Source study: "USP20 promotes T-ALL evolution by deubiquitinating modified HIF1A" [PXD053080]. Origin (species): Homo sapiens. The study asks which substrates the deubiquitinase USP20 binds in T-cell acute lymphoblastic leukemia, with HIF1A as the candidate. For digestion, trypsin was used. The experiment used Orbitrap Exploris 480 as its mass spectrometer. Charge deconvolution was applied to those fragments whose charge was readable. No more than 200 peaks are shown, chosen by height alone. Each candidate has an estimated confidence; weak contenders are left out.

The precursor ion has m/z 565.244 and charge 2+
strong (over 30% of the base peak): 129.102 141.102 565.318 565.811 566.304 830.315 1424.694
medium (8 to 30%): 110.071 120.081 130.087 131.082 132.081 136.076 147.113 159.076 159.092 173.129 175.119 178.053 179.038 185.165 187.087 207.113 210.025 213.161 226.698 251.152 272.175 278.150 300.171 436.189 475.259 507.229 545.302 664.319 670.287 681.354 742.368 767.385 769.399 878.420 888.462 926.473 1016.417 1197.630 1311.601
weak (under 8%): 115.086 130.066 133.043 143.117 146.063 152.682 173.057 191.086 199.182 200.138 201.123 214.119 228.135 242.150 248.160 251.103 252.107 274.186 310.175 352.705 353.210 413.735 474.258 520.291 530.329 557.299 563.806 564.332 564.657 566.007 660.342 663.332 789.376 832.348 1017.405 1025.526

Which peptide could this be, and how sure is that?
LWC(cam)YAC(cam)EK [confident, 99%]

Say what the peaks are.
mz,ion
129.102,y1-H2O
130.087,y1-NH3
133.043,immonium C(cam)
136.076,immonium Y
147.113,y1
159.092,immonium W
272.175,a2
300.171,b2
436.189,y3
507.229,y4
670.287,y5
830.315,y6
1016.417,y7

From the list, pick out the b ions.
b2.